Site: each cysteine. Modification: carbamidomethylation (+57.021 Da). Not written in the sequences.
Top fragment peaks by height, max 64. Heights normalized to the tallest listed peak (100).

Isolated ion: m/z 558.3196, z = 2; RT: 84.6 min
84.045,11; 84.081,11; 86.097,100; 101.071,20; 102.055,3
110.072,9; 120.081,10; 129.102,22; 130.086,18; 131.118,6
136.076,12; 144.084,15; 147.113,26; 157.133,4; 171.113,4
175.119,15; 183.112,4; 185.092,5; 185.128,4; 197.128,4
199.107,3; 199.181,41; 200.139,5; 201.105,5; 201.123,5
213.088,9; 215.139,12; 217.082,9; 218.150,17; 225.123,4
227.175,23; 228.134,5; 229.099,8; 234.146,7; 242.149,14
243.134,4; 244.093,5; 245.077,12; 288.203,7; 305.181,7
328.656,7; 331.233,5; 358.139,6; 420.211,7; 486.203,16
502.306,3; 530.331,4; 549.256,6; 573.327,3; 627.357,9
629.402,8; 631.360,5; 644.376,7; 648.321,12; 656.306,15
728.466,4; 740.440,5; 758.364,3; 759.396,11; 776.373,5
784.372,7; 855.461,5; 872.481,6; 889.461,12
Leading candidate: LLLQVQ[+0.9840]DASK
Posterior probability: 98%
Modified residues: deamidation on Q6 | Elemental formula: C49H86N12O17 | Precursor mass error: +1.1 ppm | Share of listed intensity explained: 49% | Backbone bonds with an ion: 8 of 9 | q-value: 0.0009 | Observed mass: 1114.625 Da | Residues whose order the peaks leave open: none
Interpreted peaks:
86.097  imm L/I
199.181  a2
147.113  y1
227.175  b2
129.102  y1-H2O
101.071  imm Q
130.086  y1-NH3
889.461  y8
648.321  y6
84.081  imm K-NH3
84.045  imm Q-NH3
234.146  y2
420.211  y4
305.181  y3
549.256  y5
776.373  y7
758.364  y7-H2O

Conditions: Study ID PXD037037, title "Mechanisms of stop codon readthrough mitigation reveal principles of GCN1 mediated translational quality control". Species listed for the study: Caenorhabditis elegans and Homo sapiens. The proteins underwent trypsin digestion. Acquisition: HCD on Q Exactive HF.